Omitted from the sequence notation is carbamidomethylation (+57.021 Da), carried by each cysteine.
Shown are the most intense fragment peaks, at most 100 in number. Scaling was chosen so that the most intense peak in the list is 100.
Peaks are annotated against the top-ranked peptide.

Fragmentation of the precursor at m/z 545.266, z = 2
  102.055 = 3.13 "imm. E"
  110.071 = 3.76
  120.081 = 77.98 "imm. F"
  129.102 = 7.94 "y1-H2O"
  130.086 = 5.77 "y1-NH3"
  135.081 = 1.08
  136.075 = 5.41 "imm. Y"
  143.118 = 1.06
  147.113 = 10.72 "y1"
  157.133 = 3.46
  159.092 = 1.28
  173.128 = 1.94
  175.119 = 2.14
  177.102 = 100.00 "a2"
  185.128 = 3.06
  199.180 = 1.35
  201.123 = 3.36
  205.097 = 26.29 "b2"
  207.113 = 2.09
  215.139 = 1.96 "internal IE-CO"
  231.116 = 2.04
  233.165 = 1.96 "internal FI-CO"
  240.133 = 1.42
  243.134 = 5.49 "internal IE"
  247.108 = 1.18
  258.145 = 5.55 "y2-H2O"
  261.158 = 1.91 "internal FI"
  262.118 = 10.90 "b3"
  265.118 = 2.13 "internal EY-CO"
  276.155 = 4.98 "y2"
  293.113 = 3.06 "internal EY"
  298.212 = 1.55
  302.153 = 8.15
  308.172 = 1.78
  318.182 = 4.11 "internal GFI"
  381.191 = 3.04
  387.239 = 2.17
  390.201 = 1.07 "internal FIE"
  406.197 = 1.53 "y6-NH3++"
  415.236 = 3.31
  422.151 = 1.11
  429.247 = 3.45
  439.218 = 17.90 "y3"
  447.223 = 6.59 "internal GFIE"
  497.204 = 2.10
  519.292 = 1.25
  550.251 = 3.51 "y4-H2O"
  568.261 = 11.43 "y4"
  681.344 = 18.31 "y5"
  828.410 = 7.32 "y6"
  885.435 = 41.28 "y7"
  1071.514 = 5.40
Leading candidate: GFGFIEYEK (almost certain, 99%)
Share of listed intensity explained: 86%
Backbone bonds with an ion: 7 of 8
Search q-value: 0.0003
From protein: Poly(U)-binding-splicing factor PUF60-B (puf60b, Q6IQE0)
Neutral mass: 1088.517 Da

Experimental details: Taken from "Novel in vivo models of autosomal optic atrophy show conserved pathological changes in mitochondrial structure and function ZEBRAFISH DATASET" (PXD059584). Sampled organism(s): Danio rerio. Experimental condition: material: larval heads. Peptides were generated by digestion with trypsin. MS instrument: Q Exactive. The peak lists were processed by MaxQuant, which moves fragments of known charge to their 1+ m/z.